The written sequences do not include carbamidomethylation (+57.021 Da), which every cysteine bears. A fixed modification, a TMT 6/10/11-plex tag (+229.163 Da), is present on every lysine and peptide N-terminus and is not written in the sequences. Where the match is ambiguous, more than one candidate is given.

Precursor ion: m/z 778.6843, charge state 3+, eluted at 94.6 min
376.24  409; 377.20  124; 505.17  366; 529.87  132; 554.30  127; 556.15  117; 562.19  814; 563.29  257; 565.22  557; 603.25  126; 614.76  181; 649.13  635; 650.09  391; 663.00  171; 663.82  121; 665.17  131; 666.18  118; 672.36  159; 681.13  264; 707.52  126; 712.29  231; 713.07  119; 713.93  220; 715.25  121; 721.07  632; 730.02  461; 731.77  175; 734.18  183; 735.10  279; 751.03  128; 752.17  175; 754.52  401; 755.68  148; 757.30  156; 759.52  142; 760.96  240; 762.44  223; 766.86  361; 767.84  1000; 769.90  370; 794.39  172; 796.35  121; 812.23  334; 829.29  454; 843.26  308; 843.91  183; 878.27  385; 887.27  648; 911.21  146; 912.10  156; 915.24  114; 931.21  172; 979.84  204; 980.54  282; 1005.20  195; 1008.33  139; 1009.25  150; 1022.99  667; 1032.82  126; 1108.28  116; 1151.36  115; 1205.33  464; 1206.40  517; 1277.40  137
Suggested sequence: SVS(ph)ENS(ph)LVAM(ox)DFSGEK [weak, 40%]; S(ph)VS(ph)ENSLVAM(ox)DFSGEK [very weak, 30%]; S(ph)VSENS(ph)LVAM(ox)DFSGEK [very weak, 30%]
Source protein: Growth factor receptor-bound protein 14 (Grb14, Q9JLM9); Position in protein: 368-383; Organism: Mus musculus; Observed mass: 2333.031 Da
Marked peaks, taking the likeliest candidate: {"y1": 376.24, "y1 isotope": 377.20, "y2": 505.17, "y7²⁺": 529.87, "b8-H3PO4²⁺": 554.30, "y3": 562.19, "y3 isotope": 563.29, "y8²⁺": 565.22, "b8²⁺": 603.25, "y9²⁺": 614.76, "y4": 649.13, "b10²⁺ or b4": 712.29, "y11²⁺": 754.52, "b11²⁺": 769.90, "b12-H3PO4²⁺": 794.39, "y5": 796.35, "y12²⁺": 812.23, "b12²⁺": 843.26, "b13²⁺": 887.27, "b14²⁺": 915.24, "b15²⁺": 979.84, "b7-H3PO4": 1008.33, "y15²⁺": 1009.25, "b8": 1205.33}

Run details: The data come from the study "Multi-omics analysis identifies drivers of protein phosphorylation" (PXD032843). The specimen is from Mus musculus. The sample: strain: Collaborative Cross strains (mixed in multiplex); material: liver; treatment: fasted 6 hours; extract: Fe-NTA phosphopeptide enrichment; multiplexed samples: male and female mice of 58 Collaborative Cross strains plus pooled reference. Digested with trypsin. Ions fragmented via CID. Fragment m/z values are accurate only to about 0.5.